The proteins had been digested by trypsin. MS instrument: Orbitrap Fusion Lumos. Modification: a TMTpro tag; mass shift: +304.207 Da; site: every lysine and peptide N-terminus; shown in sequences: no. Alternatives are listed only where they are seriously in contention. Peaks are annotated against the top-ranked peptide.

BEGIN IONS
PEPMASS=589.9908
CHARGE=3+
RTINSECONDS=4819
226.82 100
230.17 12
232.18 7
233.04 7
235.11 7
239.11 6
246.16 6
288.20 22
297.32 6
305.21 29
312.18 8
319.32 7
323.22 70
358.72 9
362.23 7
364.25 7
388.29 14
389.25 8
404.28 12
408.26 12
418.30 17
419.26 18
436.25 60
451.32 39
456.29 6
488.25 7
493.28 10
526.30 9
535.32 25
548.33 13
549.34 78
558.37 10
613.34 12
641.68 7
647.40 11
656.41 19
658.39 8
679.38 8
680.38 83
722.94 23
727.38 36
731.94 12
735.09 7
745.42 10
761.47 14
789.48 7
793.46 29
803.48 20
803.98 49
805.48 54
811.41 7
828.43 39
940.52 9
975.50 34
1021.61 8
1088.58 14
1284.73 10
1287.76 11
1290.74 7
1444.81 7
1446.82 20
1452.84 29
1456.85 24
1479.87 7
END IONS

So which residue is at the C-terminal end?
It is arginine (R).

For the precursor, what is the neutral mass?
1766.951 Da. Working: subtract the proton mass 1.00728 from the m/z, then multiply by 3.

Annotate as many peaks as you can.
288.20  y2 +IR
389.25  y3 +T
526.30  y4 +H
613.34  y5 +S
727.38  y6 +N
828.43  y7 +T
975.50  y8 +F
488.25  y8(2+)
1088.58  y9 +L
436.25  b1 +M
549.34  b2 +I
680.38  b3 +M
793.46  b4 +L
940.52  b5 +F
811.41  y7-NH3
408.26  a1
305.21  tag ion

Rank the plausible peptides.
  MIMLFTNSHTIR: confident

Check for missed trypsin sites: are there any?
Zero missed sites.